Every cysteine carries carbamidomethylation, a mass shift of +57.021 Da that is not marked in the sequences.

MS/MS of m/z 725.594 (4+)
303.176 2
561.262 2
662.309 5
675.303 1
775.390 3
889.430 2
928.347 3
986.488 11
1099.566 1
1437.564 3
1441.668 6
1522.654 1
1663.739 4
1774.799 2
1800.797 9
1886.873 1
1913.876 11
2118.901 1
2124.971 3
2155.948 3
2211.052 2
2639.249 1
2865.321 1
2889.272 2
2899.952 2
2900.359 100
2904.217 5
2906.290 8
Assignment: FNKEQQNAFYEILHLPNLTEEQR with a potassium ion in place of a proton (+37.956 Da) (unlocalised) (toss-up, 40%)
Interpreted peaks:
303.176 2 y2
561.262 2 y4
662.309 5 y5
675.303 1 n/a
775.390 3 y6
889.430 2 y7
928.347 3 n/a
986.488 11 y8
1099.566 1 y9
1437.564 3 b11
1441.668 6 n/a
1522.654 1 n/a
1663.739 4 b13
1774.799 2 n/a
1800.797 9 b14
1886.873 1 n/a
1913.876 11 b15
2118.901 1 n/a
2124.971 3 b17
2155.948 3 n/a
2211.052 2 n/a
2639.249 1 n/a
2865.321 1 n/a
2889.272 2 n/a
2899.952 2 n/a
2900.359 100 n/a
2904.217 5 n/a
2906.290 8 n/a

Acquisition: The sample derives from Homo sapiens. Recorded for this sample: strain: Caco-2; material: cells. Proteolysis was carried out with trypsin. Instrument of acquisition: Q Exactive. Processing: isotope clusters collapsed and converted to charge 1; other peaks left as measured.